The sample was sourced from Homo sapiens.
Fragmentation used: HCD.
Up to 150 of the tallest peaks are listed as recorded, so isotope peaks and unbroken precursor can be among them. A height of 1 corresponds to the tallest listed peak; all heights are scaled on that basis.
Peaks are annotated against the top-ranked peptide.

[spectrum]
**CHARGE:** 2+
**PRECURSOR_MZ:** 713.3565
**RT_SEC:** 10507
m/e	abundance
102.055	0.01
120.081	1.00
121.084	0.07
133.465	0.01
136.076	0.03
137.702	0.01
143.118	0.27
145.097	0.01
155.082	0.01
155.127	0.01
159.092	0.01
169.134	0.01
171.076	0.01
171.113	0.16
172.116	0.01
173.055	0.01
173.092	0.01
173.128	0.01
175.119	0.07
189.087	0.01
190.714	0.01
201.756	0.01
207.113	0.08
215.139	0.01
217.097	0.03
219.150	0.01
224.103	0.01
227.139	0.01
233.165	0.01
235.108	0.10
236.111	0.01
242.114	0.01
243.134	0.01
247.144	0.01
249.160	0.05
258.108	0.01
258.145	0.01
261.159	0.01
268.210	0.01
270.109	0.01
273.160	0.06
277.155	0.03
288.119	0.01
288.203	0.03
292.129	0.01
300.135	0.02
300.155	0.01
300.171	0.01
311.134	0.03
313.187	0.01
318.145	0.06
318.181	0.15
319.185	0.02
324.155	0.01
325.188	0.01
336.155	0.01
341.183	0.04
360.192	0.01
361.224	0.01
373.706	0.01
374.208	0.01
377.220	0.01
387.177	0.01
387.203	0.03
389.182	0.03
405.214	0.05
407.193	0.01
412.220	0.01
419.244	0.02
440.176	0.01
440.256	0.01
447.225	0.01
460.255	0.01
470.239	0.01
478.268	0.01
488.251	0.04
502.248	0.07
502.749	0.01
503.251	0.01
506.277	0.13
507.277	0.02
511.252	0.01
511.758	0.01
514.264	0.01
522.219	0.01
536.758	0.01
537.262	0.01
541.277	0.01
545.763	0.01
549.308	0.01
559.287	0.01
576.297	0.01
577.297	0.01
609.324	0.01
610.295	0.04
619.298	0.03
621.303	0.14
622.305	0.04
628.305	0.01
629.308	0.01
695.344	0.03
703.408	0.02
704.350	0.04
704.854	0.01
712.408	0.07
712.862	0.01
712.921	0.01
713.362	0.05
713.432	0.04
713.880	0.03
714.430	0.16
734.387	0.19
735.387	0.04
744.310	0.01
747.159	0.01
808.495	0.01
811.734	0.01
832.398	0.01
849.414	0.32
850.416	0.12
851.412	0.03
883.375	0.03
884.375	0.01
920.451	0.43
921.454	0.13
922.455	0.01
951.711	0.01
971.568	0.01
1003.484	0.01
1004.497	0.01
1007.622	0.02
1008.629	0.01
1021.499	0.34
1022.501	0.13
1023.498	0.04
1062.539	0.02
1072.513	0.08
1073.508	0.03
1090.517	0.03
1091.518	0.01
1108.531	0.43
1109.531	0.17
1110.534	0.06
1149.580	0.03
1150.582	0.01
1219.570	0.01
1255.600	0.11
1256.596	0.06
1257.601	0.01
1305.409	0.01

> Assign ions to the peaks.
y1 +R 175.119
y2 +L 288.203
y3 +M 419.244
y4 +S 506.277
y5 +D 621.303
y6 +L 734.387
y7 +D 849.414
y9 +TA 1021.499
y9²⁺ 511.252
y10 +S 1108.531
y11 +F 1255.600
y11²⁺ 628.305
b2 +GL 171.113
b3 +F 318.181
b4 +S 405.214
b6 +TA 577.297
y9-H2O 1003.484
y9-H2O²⁺ 502.248
y10-H2O 1090.517
y10-H2O²⁺ 545.763
y11-H2O²⁺ 619.298
b3-H2O 300.171
b4-H2O 387.203
b5-H2O 488.251
b6-H2O 559.287
a2 143.118
a4 377.220
prec-H2O²⁺ 704.350
internal TA-CO 145.097
internal TA-H2O 155.082
internal ST-H2O 171.076
internal TA 173.092
internal ST 189.087
internal FS-CO 207.113
internal FS-H2O 217.097
internal LF-CO 233.165
internal FS 235.108
internal LF 261.159
internal TAD-H2O 270.109
internal TAD 288.119
internal ADL 300.155
internal FST-H2O 318.145
internal FST 336.155
internal FSTA 407.193
imm(F) 120.081
imm(F) M+1 121.084
b2 M+1 172.116
internal FS M+1 236.111
b3 M+1 319.185
y9-H2O²⁺ M+1 502.749
y9-H2O²⁺ M+2 503.251
y4 M+1 507.277
y9²⁺ M+1 511.758
y5 M+1 622.305
prec-H2O²⁺ M+1 704.854
y6 M+1 735.387
y7 M+1 850.416
y7 M+2 851.412
y9 M+1 1022.501
y9 M+2 1023.498
y10-H2O M+1 1091.518
y10 M+1 1109.531
y10 M+2 1110.534
y11 M+1 1256.596
y11 M+2 1257.601

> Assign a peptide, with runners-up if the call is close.
1. GLFSTADLDSMLR - 99%

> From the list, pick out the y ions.
y1, y2, y3, y4, y5, y6, y7, y9, y10 and y11.

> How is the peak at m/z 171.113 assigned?
m/z 171.113: b2, the first 2 residues (GL), charge 1+.

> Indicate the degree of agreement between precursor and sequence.
The expected m/z is 713.3558, making the error +1.0 ppm.

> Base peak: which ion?
The identity of the m/z 120.081 peak is imm(F): the immonium ion of phenylalanine.